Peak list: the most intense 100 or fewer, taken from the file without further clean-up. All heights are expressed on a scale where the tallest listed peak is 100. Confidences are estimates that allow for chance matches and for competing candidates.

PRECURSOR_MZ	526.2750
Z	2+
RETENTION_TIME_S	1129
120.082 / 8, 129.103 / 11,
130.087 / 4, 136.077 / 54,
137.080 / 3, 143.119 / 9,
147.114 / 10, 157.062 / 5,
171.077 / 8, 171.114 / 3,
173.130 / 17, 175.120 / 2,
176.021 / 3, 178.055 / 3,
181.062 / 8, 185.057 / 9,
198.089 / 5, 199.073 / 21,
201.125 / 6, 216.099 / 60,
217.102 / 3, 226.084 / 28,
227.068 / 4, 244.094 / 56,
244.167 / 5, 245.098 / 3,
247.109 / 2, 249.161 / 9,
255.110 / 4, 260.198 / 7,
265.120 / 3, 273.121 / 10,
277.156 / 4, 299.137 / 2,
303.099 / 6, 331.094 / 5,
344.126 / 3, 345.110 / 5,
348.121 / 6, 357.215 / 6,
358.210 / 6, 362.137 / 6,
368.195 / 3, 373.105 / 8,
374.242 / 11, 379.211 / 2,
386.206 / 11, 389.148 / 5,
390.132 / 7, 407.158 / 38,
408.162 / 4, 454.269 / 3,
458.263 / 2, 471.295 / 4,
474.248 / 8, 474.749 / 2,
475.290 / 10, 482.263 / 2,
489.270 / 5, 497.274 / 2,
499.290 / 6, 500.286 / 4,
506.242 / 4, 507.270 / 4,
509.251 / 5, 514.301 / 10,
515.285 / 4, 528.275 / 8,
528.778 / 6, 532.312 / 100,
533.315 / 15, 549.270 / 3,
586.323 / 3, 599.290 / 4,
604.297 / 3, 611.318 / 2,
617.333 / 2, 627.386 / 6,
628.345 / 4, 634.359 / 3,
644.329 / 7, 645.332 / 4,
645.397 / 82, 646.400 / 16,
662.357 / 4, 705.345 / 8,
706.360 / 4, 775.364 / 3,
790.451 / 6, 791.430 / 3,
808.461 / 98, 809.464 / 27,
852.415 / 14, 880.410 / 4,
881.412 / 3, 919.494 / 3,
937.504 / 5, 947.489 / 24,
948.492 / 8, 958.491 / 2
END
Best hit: NEYLGTNLK, 0.99
Modified residues: none | Molecular formula: C46H74N12O16 | Mass error: +0.8 ppm | Matched intensity: 69% | Bond coverage: 8 of 8
Annotated peaks:
| m/z | ion |
|---|---|
| 129.103 | y1-H2O |
| 130.087 | y1-NH3 |
| 136.077 | imm(Y) |
| 137.080 | imm(Y)+i |
| 143.119 | int LG-CO |
| 147.114 | y1 |
| 171.114 | int LG |
| 216.099 | a2 |
| 217.102 | a2+i |
| 226.084 | b2-H2O |
| 227.068 | b2-NH3 |
| 244.094 | b2 |
| 245.098 | b2+i |
| 249.161 | int YL-CO |
| 255.110 | int GTN-H2O |
| 260.198 | y2 |
| 273.121 | int GTN |
| 277.156 | int YL |
| 357.215 | y3-NH3 |
| 374.242 | y3 |
| 386.206 | int LGTN |
| 389.148 | b3-H2O |
| 390.132 | b3-NH3 |
| 407.158 | b3 |
| 408.162 | b3+i |
| 458.263 | y4-NH3 |
| 475.290 | y4 |
| 514.301 | y5-H2O |
| 515.285 | y5-NH3 |
| 532.312 | y5 |
| 533.315 | y5+i |
| 627.386 | y6-H2O |
| 645.397 | y6 |
| 646.400 | y6+i |
| 790.451 | y7-H2O |
| 791.430 | y7-NH3 |
| 808.461 | y7 |
| 809.464 | y7+i |
| 919.494 | y8-H2O |
| 937.504 | y8 |

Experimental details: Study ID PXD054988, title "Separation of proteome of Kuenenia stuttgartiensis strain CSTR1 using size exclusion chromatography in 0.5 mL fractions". Organism: Candidatus Kuenenia stuttgartensis. Sample conditions: run type: fraction series; strain: CSTR1; material: cell extract; extract: size exclusion fraction F3 (0.5 mL); fraction: F3. Proteins were digested with trypsin. The instrument in this experiment was Orbitrap Fusion; ions were fragmented by HCD.